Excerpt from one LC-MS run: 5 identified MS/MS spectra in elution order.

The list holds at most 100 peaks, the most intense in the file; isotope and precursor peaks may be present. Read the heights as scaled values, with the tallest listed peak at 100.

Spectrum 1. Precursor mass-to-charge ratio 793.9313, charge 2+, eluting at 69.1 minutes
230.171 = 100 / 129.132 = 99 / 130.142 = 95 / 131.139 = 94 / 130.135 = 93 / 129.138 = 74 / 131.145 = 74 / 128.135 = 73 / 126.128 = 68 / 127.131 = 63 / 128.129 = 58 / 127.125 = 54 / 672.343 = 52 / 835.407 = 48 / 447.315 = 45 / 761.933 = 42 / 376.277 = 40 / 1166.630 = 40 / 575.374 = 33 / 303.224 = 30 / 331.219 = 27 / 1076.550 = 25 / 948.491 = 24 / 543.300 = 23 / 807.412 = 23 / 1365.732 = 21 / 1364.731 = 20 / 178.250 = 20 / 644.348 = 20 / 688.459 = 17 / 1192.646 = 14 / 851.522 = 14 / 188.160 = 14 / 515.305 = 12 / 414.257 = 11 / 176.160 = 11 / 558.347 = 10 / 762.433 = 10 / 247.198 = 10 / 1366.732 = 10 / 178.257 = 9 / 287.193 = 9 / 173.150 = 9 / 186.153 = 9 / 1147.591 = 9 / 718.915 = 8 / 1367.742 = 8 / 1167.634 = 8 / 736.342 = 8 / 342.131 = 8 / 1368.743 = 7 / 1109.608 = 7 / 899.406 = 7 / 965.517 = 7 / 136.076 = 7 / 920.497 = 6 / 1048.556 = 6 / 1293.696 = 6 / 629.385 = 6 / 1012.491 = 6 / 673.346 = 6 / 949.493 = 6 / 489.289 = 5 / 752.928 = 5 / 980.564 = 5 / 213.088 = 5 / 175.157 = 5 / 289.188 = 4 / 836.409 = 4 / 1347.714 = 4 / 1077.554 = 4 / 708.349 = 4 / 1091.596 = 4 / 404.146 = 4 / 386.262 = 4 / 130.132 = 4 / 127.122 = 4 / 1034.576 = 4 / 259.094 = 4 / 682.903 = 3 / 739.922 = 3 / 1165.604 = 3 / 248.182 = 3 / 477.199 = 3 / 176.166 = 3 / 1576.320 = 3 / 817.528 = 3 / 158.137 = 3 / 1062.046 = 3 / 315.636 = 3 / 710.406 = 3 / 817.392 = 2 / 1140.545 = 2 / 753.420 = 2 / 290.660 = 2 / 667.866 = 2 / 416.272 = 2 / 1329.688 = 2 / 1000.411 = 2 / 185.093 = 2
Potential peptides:
1. [+229.1629]-TM[+15.9949]EEYLQAK[+229.1629] (99%)
Elemental formula: C64[13C]8H117N13[15N]2O22S; Taxon: Desulfitobacterium hafniense; Stretches of unproven order: none
Ion assignments: 376.277 [y1 +K[+229.1629]], 447.315 [y2 +A], 575.374 [y3 +Q], 688.459 [y4 +L], 851.522 [y5 +Y], 980.564 [y6 +E], 1109.608 [y7 +E], 331.219 [b1 +[+229.1629]-T], 736.342 [b4 +M[+15.9949]EE], 899.406 [b5 +Y], 1012.491 [b6 +L], 1140.545 [b7 +Q], 558.347 [y3-NH3], 1091.596 [y7-H2O], 1192.646 [y8-CH4SO], 414.257 [b2-CH4SO], 543.300 [b3-CH4SO], 672.343 [b4-CH4SO], 835.407 [b5-CH4SO], 948.491 [b6-CH4SO], 1076.550 [b7-CH4SO], 1147.591 [b8-CH4SO], 303.224 [a1], 708.349 [a4], 761.933 [p-CH4SO++], 136.076 [Imm-Y], 230.171 [whole tag], 126.128 [tag reporter], 127.122 [tag reporter], 127.125 [tag reporter], 127.131 [tag reporter], 128.129 [tag reporter], 128.135 [tag reporter], 129.132 [tag reporter], 129.138 [tag reporter], 130.132 [tag reporter], 130.135 [tag reporter], 130.142 [tag reporter], 131.139 [tag reporter], 131.145 [tag reporter], 673.346 [b4-CH4SO M+1], 762.433 [p-CH4SO++ M+1], 836.409 [b5-CH4SO M+1], 949.493 [b6-CH4SO M+1], 1077.554 [b7-CH4SO M+1]

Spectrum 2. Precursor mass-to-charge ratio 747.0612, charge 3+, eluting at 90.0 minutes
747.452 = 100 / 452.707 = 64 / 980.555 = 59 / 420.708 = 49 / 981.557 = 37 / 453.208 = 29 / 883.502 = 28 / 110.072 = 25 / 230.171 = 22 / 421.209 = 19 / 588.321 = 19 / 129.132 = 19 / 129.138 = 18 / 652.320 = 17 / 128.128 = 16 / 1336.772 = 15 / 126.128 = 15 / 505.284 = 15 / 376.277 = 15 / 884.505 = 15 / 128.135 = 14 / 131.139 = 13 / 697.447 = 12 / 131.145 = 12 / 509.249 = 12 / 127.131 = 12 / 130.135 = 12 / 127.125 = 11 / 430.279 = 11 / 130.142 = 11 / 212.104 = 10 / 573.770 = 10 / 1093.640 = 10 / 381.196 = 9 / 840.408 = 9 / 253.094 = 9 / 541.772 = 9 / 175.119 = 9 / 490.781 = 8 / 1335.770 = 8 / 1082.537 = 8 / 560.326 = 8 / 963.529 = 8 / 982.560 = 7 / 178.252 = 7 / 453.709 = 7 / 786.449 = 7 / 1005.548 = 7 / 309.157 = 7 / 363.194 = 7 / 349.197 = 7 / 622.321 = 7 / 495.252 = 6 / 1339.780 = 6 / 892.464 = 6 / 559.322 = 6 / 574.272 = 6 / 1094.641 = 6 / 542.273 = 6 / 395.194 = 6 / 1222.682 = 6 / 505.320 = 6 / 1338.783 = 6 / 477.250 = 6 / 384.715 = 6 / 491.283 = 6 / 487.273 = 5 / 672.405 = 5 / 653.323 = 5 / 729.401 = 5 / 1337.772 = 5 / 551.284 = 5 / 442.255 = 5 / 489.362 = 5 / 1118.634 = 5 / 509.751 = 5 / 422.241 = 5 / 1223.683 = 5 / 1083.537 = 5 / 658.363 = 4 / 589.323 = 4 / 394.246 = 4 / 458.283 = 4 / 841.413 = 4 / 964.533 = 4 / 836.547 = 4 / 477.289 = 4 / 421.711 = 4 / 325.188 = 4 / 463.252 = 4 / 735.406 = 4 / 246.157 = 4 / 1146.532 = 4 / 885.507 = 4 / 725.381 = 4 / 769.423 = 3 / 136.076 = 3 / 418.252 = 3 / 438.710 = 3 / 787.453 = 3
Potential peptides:
1. [+229.1629]-STSM[+15.9949]HDLELPPNIEAIAR (99%)
Elemental formula: C93[13C]4H160N25[15N]O32S; Taxon: Desulfitobacterium hafniense; Stretches of unproven order: S1-T2, A15-I16
Ion assignments: 175.119 [y1 +R], 246.157 [y2 +A], 430.279 [y4 +AI], 559.322 [y5 +E], 672.405 [y6 +I], 786.449 [y7 +N], 883.502 [y8 +P], 442.255 [y8++], 980.555 [y9 +P], 490.781 [y9++], 1093.640 [y10 +L], 1222.682 [y11 +E], 1335.770 [y12 +L], 418.252 [b2 +[+229.1629]-ST], 505.284 [b3 +S], 652.320 [b4 +M[+15.9949]], 395.194 [b5++ +H], 452.707 [b6++ +D], 509.249 [b7++ +L], 1146.532 [b8 +E], 573.770 [b8++], 769.423 [y7-NH3], 963.529 [y9-NH3], 487.273 [b3-H2O], 588.321 [b4-CH4SO], 725.381 [b5-CH4SO], 840.408 [b6-CH4SO], 1082.537 [b8-CH4SO], 477.289 [a3], 212.104 [int. PN], 253.094 [int. HD], 309.157 [int. PPN], 325.188 [int. PNI], 422.241 [int. LPPN], 551.284 [int. PPNIE], 622.321 [int. PPNIEA], 110.072 [Imm-H], 230.171 [whole tag], 126.128 [tag reporter], 127.125 [tag reporter], 127.131 [tag reporter], 128.128 [tag reporter], 128.135 [tag reporter], 129.132 [tag reporter], 129.138 [tag reporter], 130.135 [tag reporter], 130.142 [tag reporter], 131.139 [tag reporter], 131.145 [tag reporter], 453.208 [b6++ M+1], 453.709 [b6++ M+2], 491.283 [y9++ M+1], 509.751 [b7++ M+1], 574.272 [b8++ M+1], 589.323 [b4-CH4SO M+1], 653.323 [b4 M+1], 787.453 [y7 M+1], 841.413 [b6-CH4SO M+1], 884.505 [y8 M+1], 885.507 [y8 M+2], 964.533 [y9-NH3 M+1], 981.557 [y9 M+1], 982.560 [y9 M+2], 1083.537 [b8-CH4SO M+1], 1094.641 [y10 M+1], 1223.683 [y11 M+1]

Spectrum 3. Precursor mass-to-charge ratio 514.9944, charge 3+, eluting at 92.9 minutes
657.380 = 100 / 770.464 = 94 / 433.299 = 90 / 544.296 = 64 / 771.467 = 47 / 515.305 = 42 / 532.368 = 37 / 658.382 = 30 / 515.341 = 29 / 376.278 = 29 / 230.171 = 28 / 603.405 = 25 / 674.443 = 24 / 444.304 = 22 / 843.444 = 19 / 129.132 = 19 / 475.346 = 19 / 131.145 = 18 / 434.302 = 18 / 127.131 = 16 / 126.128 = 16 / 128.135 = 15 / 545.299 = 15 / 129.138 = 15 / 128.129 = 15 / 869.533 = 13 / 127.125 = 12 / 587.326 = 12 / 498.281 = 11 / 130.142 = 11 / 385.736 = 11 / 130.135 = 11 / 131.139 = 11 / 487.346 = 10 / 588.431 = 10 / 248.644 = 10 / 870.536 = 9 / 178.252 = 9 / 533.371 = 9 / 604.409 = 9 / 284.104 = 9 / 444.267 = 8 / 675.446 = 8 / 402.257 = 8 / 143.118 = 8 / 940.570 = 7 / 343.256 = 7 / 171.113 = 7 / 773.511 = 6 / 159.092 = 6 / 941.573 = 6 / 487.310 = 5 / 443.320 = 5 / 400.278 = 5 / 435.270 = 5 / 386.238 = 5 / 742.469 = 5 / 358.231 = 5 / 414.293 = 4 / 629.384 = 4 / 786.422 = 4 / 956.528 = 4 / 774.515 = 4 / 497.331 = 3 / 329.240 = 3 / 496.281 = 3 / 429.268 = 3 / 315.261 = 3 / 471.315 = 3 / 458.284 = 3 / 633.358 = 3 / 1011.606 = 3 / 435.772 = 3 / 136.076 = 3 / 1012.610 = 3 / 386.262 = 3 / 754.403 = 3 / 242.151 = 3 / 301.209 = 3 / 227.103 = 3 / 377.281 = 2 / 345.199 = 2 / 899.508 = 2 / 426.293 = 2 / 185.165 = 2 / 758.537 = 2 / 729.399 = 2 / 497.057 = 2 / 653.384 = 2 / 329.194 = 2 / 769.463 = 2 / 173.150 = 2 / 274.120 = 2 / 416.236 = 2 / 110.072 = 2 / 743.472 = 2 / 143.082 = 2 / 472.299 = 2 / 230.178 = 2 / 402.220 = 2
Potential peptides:
1. [+229.1629]-QADIIVAAVGK[+229.1629] (99%)
Elemental formula: C64[13C]8H125N15[15N]2O19; Taxon: Desulfitobacterium hafniense; Stretches of unproven order: none
Ion assignments: 376.278 [y1 +K[+229.1629]], 433.299 [y2 +G], 532.368 [y3 +V], 603.405 [y4 +A], 674.443 [y5 +A], 773.511 [y6 +V], 358.231 [b1 +[+229.1629]-Q], 429.268 [b2 +A], 544.296 [b3 +D], 657.380 [b4 +I], 770.464 [b5 +I], 869.533 [b6 +V], 940.570 [b7 +A], 1011.606 [b8 +A], 629.384 [a4], 742.469 [a5], 143.082 [int. AA], 143.118 [int. VA-CO], 171.113 [int. VA], 242.151 [int. VAA], 230.171 [whole tag], 126.128 [tag reporter], 127.125 [tag reporter], 127.131 [tag reporter], 128.129 [tag reporter], 128.135 [tag reporter], 129.132 [tag reporter], 129.138 [tag reporter], 130.135 [tag reporter], 130.142 [tag reporter], 131.139 [tag reporter], 131.145 [tag reporter], 377.281 [y1 M+1], 434.302 [y2 M+1], 533.371 [y3 M+1], 545.299 [b3 M+1], 604.409 [y4 M+1], 658.382 [b4 M+1], 675.446 [y5 M+1], 743.472 [a5 M+1], 771.467 [b5 M+1], 774.515 [y6 M+1], 870.536 [b6 M+1], 941.573 [b7 M+1], 1012.610 [b8 M+1]

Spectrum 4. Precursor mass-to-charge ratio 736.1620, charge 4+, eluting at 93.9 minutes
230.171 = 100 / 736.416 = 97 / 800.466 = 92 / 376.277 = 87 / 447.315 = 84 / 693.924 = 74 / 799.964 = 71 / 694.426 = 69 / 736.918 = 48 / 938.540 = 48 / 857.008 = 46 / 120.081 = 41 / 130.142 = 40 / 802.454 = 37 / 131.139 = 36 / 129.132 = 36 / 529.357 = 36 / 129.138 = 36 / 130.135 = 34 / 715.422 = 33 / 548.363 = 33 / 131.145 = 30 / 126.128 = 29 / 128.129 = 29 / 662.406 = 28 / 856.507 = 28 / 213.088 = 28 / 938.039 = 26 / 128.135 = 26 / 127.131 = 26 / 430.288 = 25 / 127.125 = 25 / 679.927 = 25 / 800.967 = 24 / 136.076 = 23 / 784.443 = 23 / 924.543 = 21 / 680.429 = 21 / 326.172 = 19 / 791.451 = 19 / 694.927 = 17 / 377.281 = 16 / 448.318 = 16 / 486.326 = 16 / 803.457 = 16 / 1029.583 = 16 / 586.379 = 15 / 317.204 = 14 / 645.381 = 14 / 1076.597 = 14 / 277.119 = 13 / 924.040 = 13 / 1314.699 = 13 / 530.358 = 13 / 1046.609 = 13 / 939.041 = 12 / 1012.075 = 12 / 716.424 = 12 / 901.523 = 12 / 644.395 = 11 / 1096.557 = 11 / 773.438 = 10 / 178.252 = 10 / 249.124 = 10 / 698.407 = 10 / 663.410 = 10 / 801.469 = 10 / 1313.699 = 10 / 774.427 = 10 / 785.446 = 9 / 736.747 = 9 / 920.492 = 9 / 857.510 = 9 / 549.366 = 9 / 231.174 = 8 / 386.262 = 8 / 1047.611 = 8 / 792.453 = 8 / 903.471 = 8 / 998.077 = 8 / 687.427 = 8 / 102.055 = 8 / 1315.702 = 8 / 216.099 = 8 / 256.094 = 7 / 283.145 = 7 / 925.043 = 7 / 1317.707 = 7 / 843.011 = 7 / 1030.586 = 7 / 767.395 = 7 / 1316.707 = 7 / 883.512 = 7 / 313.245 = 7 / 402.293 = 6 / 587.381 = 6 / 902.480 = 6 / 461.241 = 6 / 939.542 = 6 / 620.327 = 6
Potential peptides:
1. [+229.1629]-SLVGESVQK[+229.1629]PDLYFEENTAK[+229.1629] (99%)
Elemental formula: C124[13C]12H216N27[15N]3O41; Taxon: Desulfitobacterium hafniense; Stretches of unproven order: P10-D11
Ion assignments: 376.277 [y1 +K[+229.1629]], 447.315 [y2 +A], 548.363 [y3 +T], 662.406 [y4 +N], 791.451 [y5 +E], 920.492 [y6 +E], 317.204 [b1 +[+229.1629]-S], 430.288 [b2 +L], 529.357 [b3 +V], 586.379 [b4 +G], 715.422 [b5 +E], 802.454 [b6 +S], 901.523 [b7 +V], 1029.583 [b8 +Q], 693.924 [b9++ +K[+229.1629]], 799.964 [b11++ +PD], 856.507 [b12++ +L], 938.039 [b13++ +Y], 644.395 [y4-H2O], 645.381 [y4-NH3], 773.438 [y5-H2O], 774.427 [y5-NH3], 902.480 [y6-H2O], 903.471 [y6-NH3], 784.443 [b6-H2O], 883.512 [b7-H2O], 402.293 [a2], 687.427 [a5], 213.088 [int. PD], 216.099 [int. NT], 249.124 [int. FE-CO], 277.119 [int. FE], 326.172 [int. PDL], 486.326 [int. QK[+229.1629]], 698.407 [int. QK[+229.1629]PD], 102.055 [Imm-E], 120.081 [Imm-F], 136.076 [Imm-Y], 230.171 [whole tag], 126.128 [tag reporter], 127.125 [tag reporter], 127.131 [tag reporter], 128.129 [tag reporter], 128.135 [tag reporter], 129.132 [tag reporter], 129.138 [tag reporter], 130.135 [tag reporter], 130.142 [tag reporter], 131.139 [tag reporter], 131.145 [tag reporter], 231.174 [whole tag M+1], 377.281 [y1 M+1], 448.318 [y2 M+1], 530.358 [b3 M+1], 549.366 [y3 M+1], 587.381 [b4 M+1], 663.410 [y4 M+1], 694.426 [b9++ M+1], 694.927 [b9++ M+2], 716.424 [b5 M+1], 785.446 [b6-H2O M+1], 792.453 [y5 M+1], 800.466 [b11++ M+1], 800.967 [b11++ M+2], 801.469 [b11++ M+3], 803.457 [b6 M+1], 857.008 [b12++ M+1], 857.510 [b12++ M+2], 938.540 [b13++ M+1], 939.041 [b13++ M+2], 939.542 [b13++ M+3], 1030.586 [b8 M+1]

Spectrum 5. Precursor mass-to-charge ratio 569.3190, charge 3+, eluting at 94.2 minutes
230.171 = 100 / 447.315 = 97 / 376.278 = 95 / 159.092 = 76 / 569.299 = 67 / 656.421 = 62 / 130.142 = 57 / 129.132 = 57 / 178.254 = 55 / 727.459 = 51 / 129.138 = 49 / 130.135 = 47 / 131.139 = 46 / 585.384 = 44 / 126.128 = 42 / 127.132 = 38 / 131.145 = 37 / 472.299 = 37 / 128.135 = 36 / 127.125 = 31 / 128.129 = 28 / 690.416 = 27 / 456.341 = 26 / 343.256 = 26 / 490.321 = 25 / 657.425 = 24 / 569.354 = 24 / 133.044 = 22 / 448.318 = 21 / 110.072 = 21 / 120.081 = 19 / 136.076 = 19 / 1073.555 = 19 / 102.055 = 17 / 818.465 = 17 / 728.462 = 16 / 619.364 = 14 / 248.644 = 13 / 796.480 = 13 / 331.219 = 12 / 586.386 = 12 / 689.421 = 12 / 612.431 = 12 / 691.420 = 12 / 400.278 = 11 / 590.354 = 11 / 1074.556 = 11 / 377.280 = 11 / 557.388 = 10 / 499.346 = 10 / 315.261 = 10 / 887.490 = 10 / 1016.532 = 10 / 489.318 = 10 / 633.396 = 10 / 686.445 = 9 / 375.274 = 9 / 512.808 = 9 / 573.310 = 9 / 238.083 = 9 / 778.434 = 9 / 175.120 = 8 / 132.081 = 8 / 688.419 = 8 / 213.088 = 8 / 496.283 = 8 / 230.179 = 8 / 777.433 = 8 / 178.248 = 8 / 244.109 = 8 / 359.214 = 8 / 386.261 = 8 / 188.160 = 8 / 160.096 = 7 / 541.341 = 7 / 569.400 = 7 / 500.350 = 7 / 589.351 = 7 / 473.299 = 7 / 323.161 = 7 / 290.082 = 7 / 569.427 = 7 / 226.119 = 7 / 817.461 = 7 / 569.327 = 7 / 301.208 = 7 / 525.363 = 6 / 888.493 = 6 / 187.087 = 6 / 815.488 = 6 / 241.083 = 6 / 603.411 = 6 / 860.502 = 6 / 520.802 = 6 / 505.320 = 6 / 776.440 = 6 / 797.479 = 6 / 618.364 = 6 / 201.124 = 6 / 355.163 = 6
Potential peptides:
1. [+229.1629]-IEIAAC[+57.0215]EGWAK[+229.1629] (99%)
Elemental formula: C71[13C]8H126N16[15N]2O21S; Taxon: Desulfitobacterium hafniense; Stretches of unproven order: none
Ion assignments: 376.278 [y1 +K[+229.1629]], 447.315 [y2 +A], 633.396 [y3 +W], 690.416 [y4 +G], 343.256 [b1 +[+229.1629]-I], 472.299 [b2 +E], 585.384 [b3 +I], 656.421 [b4 +A], 727.459 [b5 +A], 887.490 [b6 +C[+57.0215]], 1016.532 [b7 +E], 1073.555 [b8 +G], 315.261 [a1], 557.388 [a3], 244.109 [int. GW], 290.082 [int. C[+57.0215]E], 102.055 [Imm-E], 133.044 [Imm-C(cam)], 159.092 [Imm-W], 230.171 [whole tag], 126.128 [tag reporter], 127.125 [tag reporter], 127.132 [tag reporter], 128.129 [tag reporter], 128.135 [tag reporter], 129.132 [tag reporter], 129.138 [tag reporter], 130.135 [tag reporter], 130.142 [tag reporter], 131.139 [tag reporter], 131.145 [tag reporter], 160.096 [Imm-W M+1], 377.280 [y1 M+1], 448.318 [y2 M+1], 473.299 [b2 M+1], 586.386 [b3 M+1], 657.425 [b4 M+1], 691.420 [y4 M+1], 728.462 [b5 M+1], 888.493 [b6 M+1], 1074.556 [b8 M+1]

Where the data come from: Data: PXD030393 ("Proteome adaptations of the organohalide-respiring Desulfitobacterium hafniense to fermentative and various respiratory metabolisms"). Sample from Desulfitobacterium hafniense DCB-2. Sample conditions: strain: DCB-2; material: cells; extract: OFF-Gel peptide fraction; fraction: 02. Cleaved with trypsin. Acquisition details: instrument Orbitrap Fusion Lumos, fragmentation HCD.